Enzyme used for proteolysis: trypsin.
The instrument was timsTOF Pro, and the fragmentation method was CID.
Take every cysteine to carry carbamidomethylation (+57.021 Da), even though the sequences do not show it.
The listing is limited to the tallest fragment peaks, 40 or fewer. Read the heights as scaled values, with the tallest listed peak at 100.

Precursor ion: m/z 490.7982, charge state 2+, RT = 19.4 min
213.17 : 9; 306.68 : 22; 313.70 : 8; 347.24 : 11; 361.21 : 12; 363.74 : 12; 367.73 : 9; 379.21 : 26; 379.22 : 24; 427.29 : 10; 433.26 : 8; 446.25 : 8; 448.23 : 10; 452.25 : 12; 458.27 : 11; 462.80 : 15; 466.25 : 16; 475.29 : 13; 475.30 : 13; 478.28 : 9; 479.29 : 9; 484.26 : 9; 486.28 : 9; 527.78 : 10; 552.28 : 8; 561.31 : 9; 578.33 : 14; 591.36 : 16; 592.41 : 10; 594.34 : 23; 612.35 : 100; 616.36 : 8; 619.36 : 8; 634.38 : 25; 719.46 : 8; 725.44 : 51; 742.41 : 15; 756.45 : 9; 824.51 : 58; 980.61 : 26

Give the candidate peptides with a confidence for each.
GVVLHQLSK
Reliability: near certain

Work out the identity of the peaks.
306.68 (y5++), 347.24 (y3+), 458.27 (y4-NH3+), 475.29 (y4+), 478.28 (int. VLHQ), 594.34 (y5-H2O+), 612.35 (y5+), 616.36 (b6-H2O+), 634.38 (b6+), 725.44 (y6+), 824.51 (y7+)